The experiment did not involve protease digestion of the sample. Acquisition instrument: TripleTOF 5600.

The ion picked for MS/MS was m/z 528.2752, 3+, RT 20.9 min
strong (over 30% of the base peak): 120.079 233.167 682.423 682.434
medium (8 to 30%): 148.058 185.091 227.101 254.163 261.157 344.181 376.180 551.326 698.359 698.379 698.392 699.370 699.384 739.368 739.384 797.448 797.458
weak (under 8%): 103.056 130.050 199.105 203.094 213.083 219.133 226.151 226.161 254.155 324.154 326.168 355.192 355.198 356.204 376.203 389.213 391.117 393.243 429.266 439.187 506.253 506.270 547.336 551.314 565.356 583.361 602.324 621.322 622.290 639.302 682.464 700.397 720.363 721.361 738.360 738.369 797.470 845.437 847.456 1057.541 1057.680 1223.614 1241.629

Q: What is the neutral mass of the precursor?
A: It is 1581.804 Da, since (m/z − 1.00728) × 3 gives that value.

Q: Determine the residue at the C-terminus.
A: Glutamate, E.

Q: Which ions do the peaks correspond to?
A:
120.079  F immonium
130.050  y1-H2O
148.058  y1
185.091  a2
213.083  b2
324.154  int(PPE)
326.168  y3-H2O
344.181  y3
355.198  int(PKE)
439.187  b4
551.314  int(PKEPV)
639.302  b6
698.379  y6
720.363  b7-H2O
738.369  b7
845.437  y7

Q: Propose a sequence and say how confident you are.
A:
1. DPPEVTVFPKEPVE - firm, 99%